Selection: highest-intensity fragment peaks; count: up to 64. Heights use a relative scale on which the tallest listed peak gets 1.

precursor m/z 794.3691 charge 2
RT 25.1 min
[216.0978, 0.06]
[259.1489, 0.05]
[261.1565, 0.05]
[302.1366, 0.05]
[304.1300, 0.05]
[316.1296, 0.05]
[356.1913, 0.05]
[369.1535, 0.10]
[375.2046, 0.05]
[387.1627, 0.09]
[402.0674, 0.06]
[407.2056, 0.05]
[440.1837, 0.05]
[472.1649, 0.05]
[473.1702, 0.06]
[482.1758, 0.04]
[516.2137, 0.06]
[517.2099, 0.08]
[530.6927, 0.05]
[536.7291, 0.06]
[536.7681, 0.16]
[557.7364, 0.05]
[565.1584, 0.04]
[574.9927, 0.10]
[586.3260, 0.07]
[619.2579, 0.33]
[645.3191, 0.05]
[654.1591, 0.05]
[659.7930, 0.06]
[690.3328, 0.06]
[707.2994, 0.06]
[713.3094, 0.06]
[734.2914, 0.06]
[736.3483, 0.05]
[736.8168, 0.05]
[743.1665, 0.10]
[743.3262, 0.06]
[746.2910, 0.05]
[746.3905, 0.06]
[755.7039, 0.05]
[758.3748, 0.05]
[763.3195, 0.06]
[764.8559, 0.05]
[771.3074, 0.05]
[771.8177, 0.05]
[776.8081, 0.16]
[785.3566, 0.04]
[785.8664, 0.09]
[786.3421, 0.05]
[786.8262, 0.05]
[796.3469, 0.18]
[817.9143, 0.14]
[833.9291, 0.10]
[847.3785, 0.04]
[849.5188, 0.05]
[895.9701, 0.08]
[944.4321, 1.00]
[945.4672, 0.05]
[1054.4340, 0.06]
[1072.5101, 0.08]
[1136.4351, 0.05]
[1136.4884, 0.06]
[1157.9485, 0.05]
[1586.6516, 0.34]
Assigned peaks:
- 619.2579: y5+
- 734.2914: y6+ +D
- 847.3785: y7+ +L
- 944.4321: y8+ +P
- 1072.5101: y9+ +K
- 536.7681: y9++
- 387.1627: b3+ +EAW
- 516.2137: b4+ +E
- 707.2994: b12++
- 369.1535: b3-H2O+
- 785.3566: p-H2O++
- 785.8664: p-NH3++
Sequence: EAWEKPLDEEGER (0.99)
Formula: C68H102N18O26; Monoisotopic mass: 1586.7213 Da; Precursor mass error: +1.5 ppm; Intensity explained: 37%; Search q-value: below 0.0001; From protein: DNA 3'-5' helicase (addA, A0A0H3CCR6); Species: Caulobacter vibrioides; Observed mass: 1586.724 Da; Order taken from the database: E1-W3, E9-E12

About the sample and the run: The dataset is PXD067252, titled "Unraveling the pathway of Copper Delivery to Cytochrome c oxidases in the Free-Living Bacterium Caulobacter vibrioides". Sample origin: Caulobacter vibrioides NA1000. Sample conditions: strain: NA1000; material: whole cells. For digestion, trypsin was used. Instrument = timsTOF Pro.